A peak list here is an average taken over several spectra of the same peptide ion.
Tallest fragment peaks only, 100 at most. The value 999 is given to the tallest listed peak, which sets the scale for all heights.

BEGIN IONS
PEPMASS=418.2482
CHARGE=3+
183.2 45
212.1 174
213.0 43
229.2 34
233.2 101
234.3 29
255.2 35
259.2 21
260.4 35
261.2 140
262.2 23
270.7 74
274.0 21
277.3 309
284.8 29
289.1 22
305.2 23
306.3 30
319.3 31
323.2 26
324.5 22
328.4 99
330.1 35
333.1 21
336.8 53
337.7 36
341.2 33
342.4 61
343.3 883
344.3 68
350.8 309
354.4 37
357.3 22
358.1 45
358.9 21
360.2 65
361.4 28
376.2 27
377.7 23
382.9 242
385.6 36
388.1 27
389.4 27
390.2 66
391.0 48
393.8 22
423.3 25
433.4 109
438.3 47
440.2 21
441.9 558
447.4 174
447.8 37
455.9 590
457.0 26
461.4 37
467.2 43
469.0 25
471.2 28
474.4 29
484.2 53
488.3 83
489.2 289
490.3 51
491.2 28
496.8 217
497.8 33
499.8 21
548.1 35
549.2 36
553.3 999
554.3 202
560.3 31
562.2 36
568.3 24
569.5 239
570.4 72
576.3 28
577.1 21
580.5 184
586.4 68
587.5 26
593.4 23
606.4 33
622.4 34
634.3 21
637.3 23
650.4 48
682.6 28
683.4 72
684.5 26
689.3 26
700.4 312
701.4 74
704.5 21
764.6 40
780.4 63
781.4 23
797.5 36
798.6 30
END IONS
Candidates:
1) LFVEPNPIPVK - 0.99
Chemical formula: C61H97N13O15
Calculated mass: 1251.7227 Da
Backbone bonds with an ion: 7 of 10
Protein: 4-hydroxy-tetrahydrodipicolinate synthase (dapA, P0A6L2)
Location: 243-253
Order not shown by the fragments: L1-F2, P9-K11
Annotated peaks: 233.2 = a_2, 261.2 = b_2, 277.3 = y_5++, 343.3 = y_3, 350.8 = b_6++, 360.2 = b_3, 382.9 = y_7++, 447.4 = y_8++, 455.9 = b_8++, 489.2 = b_4, 490.3 = b_4 isotope, 496.8 = y_9++, 553.3 = y_5, 554.3 = y_5 isotope, 586.4 = b_5, 587.5 = b_5 isotope, 700.4 = b_6, 701.4 = b_6 isotope, 797.5 = b_7

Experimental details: The sample was sourced from Escherichia coli. Method used for fragmentation: CID. Fragment masses are of low resolution, good to about 0.5 m/z.